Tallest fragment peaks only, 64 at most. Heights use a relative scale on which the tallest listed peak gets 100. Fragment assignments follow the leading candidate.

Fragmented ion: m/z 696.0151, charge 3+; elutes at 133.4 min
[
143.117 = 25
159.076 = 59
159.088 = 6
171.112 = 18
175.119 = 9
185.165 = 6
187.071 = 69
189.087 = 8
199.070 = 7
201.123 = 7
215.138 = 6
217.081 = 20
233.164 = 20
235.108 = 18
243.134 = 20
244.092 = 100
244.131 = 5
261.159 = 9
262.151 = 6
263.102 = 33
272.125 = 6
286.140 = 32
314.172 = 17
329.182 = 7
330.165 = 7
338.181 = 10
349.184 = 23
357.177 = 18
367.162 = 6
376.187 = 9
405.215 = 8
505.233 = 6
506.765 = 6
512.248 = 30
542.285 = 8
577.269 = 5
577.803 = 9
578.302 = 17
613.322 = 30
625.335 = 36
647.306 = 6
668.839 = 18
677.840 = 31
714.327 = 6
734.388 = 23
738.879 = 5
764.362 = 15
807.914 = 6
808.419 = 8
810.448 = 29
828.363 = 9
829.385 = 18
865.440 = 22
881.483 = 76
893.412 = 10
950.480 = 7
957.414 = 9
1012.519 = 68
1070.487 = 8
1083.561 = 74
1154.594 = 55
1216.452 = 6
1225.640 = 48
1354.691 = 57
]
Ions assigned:
- y1 +R, 175.12
- y2 +S, 262.15
- y3 +S, 349.18
- y4 +Y, 512.25
- y5 +L, 625.34
- y6 +K(+57.02), 810.45
- y7 +A, 881.48
- y8 +M, 1012.52
- y8^2, 506.77
- y9 +A, 1083.56
- y9^2, 542.29
- y10 +A, 1154.59
- y10^2, 577.80
- y11 +A, 1225.64
- y11^2, 613.32
- y12 +E, 1354.69
- y12^2, 677.84
- y13^2 +I, 734.39
- y14^2 +F, 807.91
- y15^2 +D, 865.44
- y17^2 +GL, 950.48
- b2 +DA, 187.07
- b3 +G, 244.09
- b4 +L, 357.18
- y12-H2O^2, 668.84
- a2, 159.08
- a4, 329.18
- internal GL-CO, 143.12
- internal GL, 171.11
- internal IE-CO, 215.14
- internal FI-CO, 233.16
- internal DF-CO, 235.11
- internal IE, 243.13
- internal FI, 261.16
- internal DF, 263.10
- internal EAA, 272.13
- internal GLD, 286.14
- internal IEA, 314.17
- internal LDF, 376.19
- internal DFIE, 505.23
- y14^2+i, 808.42
Call: DAGLDFIEAAAMAK(+57.02)LYSSR, 90%
PTMs: carbamidomethylation on K14 | Calculated monoisotopic mass: 2085.0201 Da | Explained intensity: 85% | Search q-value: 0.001 | Observed mass: 2085.023 Da

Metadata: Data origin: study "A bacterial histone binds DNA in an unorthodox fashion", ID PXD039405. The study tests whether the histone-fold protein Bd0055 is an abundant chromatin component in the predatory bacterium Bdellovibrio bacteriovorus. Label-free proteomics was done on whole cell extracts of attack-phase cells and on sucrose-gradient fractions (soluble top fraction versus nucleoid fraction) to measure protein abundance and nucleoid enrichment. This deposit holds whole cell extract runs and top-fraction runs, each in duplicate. The proteins were cleaved with trypsin. The data were collected using HCD fragmentation.